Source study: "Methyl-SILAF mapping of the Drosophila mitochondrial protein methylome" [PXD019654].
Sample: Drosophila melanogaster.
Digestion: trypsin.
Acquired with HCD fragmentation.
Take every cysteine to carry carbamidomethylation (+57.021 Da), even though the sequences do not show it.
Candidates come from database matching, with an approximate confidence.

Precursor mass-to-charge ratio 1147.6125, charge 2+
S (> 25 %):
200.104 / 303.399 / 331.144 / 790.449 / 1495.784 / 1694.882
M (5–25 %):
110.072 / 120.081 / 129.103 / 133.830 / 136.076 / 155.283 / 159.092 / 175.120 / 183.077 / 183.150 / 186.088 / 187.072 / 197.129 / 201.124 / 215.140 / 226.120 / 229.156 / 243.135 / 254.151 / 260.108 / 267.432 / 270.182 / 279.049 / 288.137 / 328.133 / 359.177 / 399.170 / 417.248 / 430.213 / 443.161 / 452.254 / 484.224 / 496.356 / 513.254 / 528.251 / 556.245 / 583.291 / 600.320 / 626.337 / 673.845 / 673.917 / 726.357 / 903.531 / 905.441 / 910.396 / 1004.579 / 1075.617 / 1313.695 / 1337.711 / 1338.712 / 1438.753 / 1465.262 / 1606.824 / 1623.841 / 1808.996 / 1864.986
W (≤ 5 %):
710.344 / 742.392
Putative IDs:
  AQMVGLAQGTFDATIPYLLER, probability 90%
Calculated monoisotopic mass: 2293.1777 Da
Mass error: +14.3 ppm
Bonds covered: 14 of 20
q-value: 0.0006
Cleavage: one end was not made by the enzyme
Identified fragments: {"120.081": "imm. F", "136.076": "imm. Y", "175.120": "y1", "183.077": "b2-NH3", "186.088": "int. QG", "187.072": "int. DA", "197.129": "int. TI-H2O", "200.104": "b2", "215.140": "int. TI", "243.135": "int. LE", "260.108": "int. QM", "270.182": "int. VGL", "288.137": "int. MVG", "331.144": "b3", "359.177": "int. QMV", "417.248": "y3", "430.213": "b4", "583.291": "b6-NH3", "600.320": "b6", "790.449": "y6", "903.531": "y7", "1004.579": "y8", "1075.617": "y9", "1337.711": "y11", "1338.712": "y11 M+1", "1438.753": "y12", "1495.784": "y13", "1606.824": "y14-NH3", "1623.841": "y14", "1694.882": "y15", "1864.986": "y17"}